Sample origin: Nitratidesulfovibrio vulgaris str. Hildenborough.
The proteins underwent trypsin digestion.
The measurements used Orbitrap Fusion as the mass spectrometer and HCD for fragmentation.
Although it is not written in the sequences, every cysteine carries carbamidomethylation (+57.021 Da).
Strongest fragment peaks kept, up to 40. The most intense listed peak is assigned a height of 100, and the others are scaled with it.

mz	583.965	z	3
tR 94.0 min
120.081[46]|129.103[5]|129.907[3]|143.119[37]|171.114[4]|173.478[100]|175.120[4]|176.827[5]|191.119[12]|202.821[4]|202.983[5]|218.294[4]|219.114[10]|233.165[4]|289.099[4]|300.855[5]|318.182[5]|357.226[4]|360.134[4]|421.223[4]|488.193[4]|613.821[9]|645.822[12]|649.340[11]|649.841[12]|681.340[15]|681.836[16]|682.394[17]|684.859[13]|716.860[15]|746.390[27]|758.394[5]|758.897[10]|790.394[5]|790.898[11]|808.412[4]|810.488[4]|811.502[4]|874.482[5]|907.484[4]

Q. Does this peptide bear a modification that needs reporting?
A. Yes (oxidation on M15).

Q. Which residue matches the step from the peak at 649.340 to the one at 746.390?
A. The step is 97.050; proline (P) has residue mass 97.053 and matches it.

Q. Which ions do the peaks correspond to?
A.
* 120.081 = Imm-F
* 143.119 = a2+
* 171.114 = b2+
* 175.120 = y1+
* 191.119 = int. FA-CO
* 219.114 = int. FA
* 289.099 = int. AGC
* 318.182 = b3+
* 357.226 = y3-CH4SO+
* 360.134 = int. CAQ
* 421.223 = y3+
* 613.821 = y11-CH4SO++
* 645.822 = y11++
* 649.340 = y5+
* 681.340 = y12++
* 681.836 = y12++ isotope
* 682.394 = y6-CH4SO+
* 684.859 = y13-CH4SO++
* 716.860 = y13++
* 746.390 = y6+
* 758.394 = y14-CH4SO++
* 790.394 = y14++
* 810.488 = y7-CH4SO+
* 874.482 = y7+

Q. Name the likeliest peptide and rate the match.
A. GIFAAGCAQKPLDVM(ox)R
Estimated confidence: 99%

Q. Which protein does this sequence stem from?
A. Heterodisulfide reductase, putative (DVU_0848, Q72DT1), residues 378 to 393.

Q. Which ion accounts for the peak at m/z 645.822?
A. The m/z 645.822 peak is y11++, meaning the last 11 residues (GCAQKPLDVMR), charge 2+.

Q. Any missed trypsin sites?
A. There are none.

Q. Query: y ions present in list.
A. y1, y3, y5, y6, y7, y11, y12, y13 and y14.